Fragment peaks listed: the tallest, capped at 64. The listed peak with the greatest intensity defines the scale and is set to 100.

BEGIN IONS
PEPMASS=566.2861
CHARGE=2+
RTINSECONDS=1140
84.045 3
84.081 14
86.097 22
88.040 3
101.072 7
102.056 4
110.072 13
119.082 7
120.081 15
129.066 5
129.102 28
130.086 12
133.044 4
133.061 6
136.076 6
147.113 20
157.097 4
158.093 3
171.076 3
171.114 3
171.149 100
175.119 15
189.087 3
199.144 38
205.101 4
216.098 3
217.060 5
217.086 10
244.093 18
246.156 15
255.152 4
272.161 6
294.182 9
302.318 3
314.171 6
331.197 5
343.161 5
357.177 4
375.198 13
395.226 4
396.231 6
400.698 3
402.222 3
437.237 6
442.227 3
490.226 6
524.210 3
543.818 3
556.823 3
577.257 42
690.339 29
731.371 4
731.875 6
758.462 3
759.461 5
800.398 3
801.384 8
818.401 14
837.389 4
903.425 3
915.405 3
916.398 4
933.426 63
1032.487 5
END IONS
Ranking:
1) VVDQLSDEAR	almost certain
Mods: none; Molecular formula: C46H78N14O19; Calculated monoisotopic mass: 1130.5568 Da; Explained intensity: 62%; Bonds covered: 9 of 9; Order not fixed by the main ion series: none
Peak assignments:
  84.045 imm(E-H2O)
  86.097 imm(L/I)
  88.040 imm(D)
  101.072 imm(Q)
  102.056 imm(E)
  158.093 y1-NH3
  171.149 a2
  175.119 y1
  199.144 b2
  216.098 int(DQ-CO)
  244.093 int(DQ)
  246.156 y2
  314.171 b3
  343.161 int(VDQ)
  357.177 int(DQL)
  375.198 y3
  400.698 y7-H2O(2+)
  442.227 b4
  490.226 y4
  577.257 y5
  690.339 y6
  818.401 y7
  916.398 y8-NH3
  933.426 y8
  1032.487 y9

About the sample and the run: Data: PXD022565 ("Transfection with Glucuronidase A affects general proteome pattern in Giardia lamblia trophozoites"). Sample: Giardia duodenalis assemblage B. Proteins were digested with trypsin. The fragmentation method was HCD, and the measurements were made on Q Exactive HF.